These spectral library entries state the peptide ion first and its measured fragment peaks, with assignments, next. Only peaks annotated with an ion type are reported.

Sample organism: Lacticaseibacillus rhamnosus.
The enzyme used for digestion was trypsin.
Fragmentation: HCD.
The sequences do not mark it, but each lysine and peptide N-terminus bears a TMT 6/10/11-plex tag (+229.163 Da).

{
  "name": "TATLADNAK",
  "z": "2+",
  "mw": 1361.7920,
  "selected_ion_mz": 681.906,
  "m_z": [230.170, 331.218, 376.276, 402.256, 447.314, 503.303, 561.356, 616.388, 672.899, 673.391, 676.381, 687.425, 747.421, 802.452, 860.506, 961.555, 1032.586],
  "y": [1000, 306, 237, 188, 244, 253, 522, 190, 317, 325, 177, 158, 241, 397, 146, 176, 178],
  "label": ["intact tag", "b1", "y1", "b2", "y2", "b3", "y3", "b4", "prec-H2O^2", "prec-NH3^2", "y4", "b5", "y5", "b6", "y6", "y7", "y8"]
}
Chance of being right: 99%

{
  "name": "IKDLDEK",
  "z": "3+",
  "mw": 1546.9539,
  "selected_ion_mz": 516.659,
  "m_z": [230.170, 315.260, 343.254, 376.275, 408.273, 505.317, 510.654, 522.329, 603.360, 733.426],
  "y": [597, 94, 108, 126, 1000, 350, 107, 417, 260, 366],
  "label": ["intact tag", "a1", "b1", "y1", "b3^2", "y2", "prec-H2O^3", "b5^2", "y6^2", "y4"]
}
Chance of being right: 95%